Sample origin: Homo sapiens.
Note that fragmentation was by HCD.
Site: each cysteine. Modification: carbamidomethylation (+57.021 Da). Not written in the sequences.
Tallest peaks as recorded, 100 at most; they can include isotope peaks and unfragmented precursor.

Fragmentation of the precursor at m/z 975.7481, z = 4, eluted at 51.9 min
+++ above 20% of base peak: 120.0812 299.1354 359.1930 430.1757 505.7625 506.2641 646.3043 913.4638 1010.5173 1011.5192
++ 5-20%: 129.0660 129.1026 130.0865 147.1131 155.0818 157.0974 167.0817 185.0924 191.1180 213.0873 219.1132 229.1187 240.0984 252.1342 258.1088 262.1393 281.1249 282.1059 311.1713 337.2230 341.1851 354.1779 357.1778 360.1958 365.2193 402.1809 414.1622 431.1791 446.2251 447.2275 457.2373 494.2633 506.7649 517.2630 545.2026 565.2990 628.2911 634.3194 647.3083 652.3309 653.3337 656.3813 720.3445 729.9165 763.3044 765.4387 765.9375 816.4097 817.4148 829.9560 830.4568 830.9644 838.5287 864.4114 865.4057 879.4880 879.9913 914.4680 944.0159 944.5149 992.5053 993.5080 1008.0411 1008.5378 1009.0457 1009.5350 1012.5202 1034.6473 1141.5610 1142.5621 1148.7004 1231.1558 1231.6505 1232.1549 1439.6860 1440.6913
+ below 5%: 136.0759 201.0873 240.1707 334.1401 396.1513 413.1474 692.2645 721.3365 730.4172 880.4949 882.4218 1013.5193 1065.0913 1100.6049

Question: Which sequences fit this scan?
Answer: KLVLNRNPVNYFAEVEQIAFDPSNMPPGIEASPDK
Conf.: 99%

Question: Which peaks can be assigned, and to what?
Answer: 120.0812 -> Imm-F; 129.1026 -> y1-H2O; 130.0865 -> y1-NH3; 136.0759 -> Imm-Y; 147.1131 -> y1; 155.0818 -> int. PG; 157.0974 -> int. PS-CO; 167.0817 -> int. PS-H2O; 185.0924 -> int. PS; 191.1180 -> int. FA-CO; 201.0873 -> int. AE; 213.0873 -> int. DP; 219.1132 -> int. FA; 229.1187 -> int. EV; 240.0984 -> int. EQ-H2O; 252.1342 -> int. PPG; 258.1088 -> int. EQ; 262.1393 -> y2; 281.1249 -> int. PSN-H2O; 299.1354 -> int. PSN; 311.1713 -> int. NPV; 334.1401 -> int. AFD; 341.1851 -> y3-H2O; 357.1778 -> int. VEQ; 359.1930 -> y3; 360.1958 -> y3 isotope; 365.2193 -> int. PPGI; 414.1622 -> int. DPSN; 430.1757 -> int. PSNM; 431.1791 -> int. PSNM isotope; 446.2251 -> y4; 447.2275 -> int. FAEV; 457.2373 -> y9^2+; 494.2633 -> int. PPGIE; 505.7625 -> y10^2+; 506.2641 -> y10^2+ isotope; 506.7649 -> y10^2+ 2nd isotope; 517.2630 -> y5; 565.2990 -> int. PPGIEA; 628.2911 -> y6-H2O; 646.3043 -> y6; 647.3083 -> y6 isotope; 656.3813 -> b11^2+; 720.3445 -> y14^2+; 729.9165 -> b12^2+; 730.4172 -> b12^2+ isotope; 765.4387 -> b13^2+; 765.9375 -> b13^2+ isotope; 816.4097 -> y8; 817.4148 -> y8 isotope; 829.9560 -> b14^2+; 830.4568 -> b14^2+ isotope; 830.9644 -> b14^2+ 2nd isotope; 838.5287 -> b7; 879.4880 -> b15^2+; 879.9913 -> b15^2+ isotope; 880.4949 -> b15^2+ 2nd isotope; 913.4638 -> y9; 914.4680 -> y9 isotope; 944.0159 -> b16^2+; 944.5149 -> b16^2+ isotope; 992.5053 -> y10-H2O; 993.5080 -> y10-H2O isotope; 1008.0411 -> b17^2+; 1008.5378 -> b17^2+ isotope; 1009.0457 -> b17^2+ 2nd isotope; 1010.5173 -> y10; 1011.5192 -> y10 isotope; 1012.5202 -> y10 2nd isotope; 1013.5193 -> y10 3rd isotope; 1034.6473 -> b9; 1141.5610 -> y11; 1142.5621 -> y11 isotope; 1148.7004 -> b10; 1231.1558 -> b21^2+; 1231.6505 -> b21^2+ isotope; 1232.1549 -> b21^2+ 2nd isotope; 1439.6860 -> y14; 1440.6913 -> y14 isotope

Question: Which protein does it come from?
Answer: Catalase (CAT, P04040), residues 315 to 349.

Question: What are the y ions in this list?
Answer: y1, y2, y3, y4, y5, y6, y8, y9, y10, y11 and y14.

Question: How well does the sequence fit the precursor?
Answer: Compared with the calculated m/z (975.7464), the error amounts to +1.8 ppm.

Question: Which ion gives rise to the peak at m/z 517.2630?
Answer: At m/z 517.2630: y5, corresponding to the last 5 residues (ASPDK), charge 1+.